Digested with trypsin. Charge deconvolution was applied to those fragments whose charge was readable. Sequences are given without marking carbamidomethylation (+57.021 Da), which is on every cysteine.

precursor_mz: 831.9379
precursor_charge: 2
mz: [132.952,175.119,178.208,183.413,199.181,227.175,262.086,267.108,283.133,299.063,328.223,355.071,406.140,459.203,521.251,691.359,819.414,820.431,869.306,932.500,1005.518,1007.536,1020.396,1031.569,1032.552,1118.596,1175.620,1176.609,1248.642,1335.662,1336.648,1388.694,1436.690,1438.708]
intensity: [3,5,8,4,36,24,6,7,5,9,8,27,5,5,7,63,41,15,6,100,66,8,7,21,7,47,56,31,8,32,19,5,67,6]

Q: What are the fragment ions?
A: 175.119 y1 +R, 521.251 y4 +CSV, 691.359 y6 +GL, 819.414 y7 +Q, 932.500 y8 +L, 1031.569 y9 +V, 1118.596 y10 +S, 1175.620 y11 +G, 1335.662 y12 +C, 1436.690 y13 +T, 227.175 b2 +LI, 328.223 b3 +T, 199.181 a2, 262.086 int. TC, 406.140 int. TCGS, 459.203 int. QGLC

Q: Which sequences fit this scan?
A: LITCGSVLQGLCSVR
Match probability: 99%
Not ruled out: none found

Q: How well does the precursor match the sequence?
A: m/z calculated: 831.9369. Resulting error: +1.2 ppm.